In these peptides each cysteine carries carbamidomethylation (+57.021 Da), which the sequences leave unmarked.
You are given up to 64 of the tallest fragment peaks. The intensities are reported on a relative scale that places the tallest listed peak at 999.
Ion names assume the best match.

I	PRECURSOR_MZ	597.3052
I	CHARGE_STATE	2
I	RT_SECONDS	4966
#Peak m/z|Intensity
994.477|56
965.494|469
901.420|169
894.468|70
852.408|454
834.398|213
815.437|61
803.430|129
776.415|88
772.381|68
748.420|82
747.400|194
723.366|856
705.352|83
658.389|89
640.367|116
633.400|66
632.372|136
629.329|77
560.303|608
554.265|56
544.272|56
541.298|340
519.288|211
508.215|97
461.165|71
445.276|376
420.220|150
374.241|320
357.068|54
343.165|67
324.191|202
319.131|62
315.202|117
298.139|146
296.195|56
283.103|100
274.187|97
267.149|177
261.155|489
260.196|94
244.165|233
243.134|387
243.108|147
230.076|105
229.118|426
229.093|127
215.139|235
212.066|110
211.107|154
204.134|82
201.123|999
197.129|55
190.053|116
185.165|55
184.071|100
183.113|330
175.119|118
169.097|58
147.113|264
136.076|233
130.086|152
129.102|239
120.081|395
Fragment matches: y1-H2O at 129.102, y1-NH3 at 130.086, immonium Y at 136.076, y1 at 147.113, a2 at 201.123, y2 at 204.134, b2-H2O at 211.107, internal LE-CO at 215.139, b2 at 229.118, internal LE at 243.134, y3 at 261.155, b3-H2O at 324.191, y4 at 374.241, y5 at 445.276, y6 at 560.303, y7 at 723.366, y8-H2O at 834.398, y8 at 852.408, y9 at 965.494
Match: EVLEYN[+0.9840]AIGGK - near certain, 99%
PTMs: deamidation on N6
Chemical formula: C53H84N12O19
Source protein: Farnesyl pyrophosphate synthase (FDPS, P14324)
Taxon: Homo sapiens

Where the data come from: Sample origin: Homo sapiens. Sample details: run type: fraction series; strain: HEK293; material: cells; dose: 250 µg peptide; fraction: 01. Digestion of the proteins employed trypsin. The fragments were produced by HCD.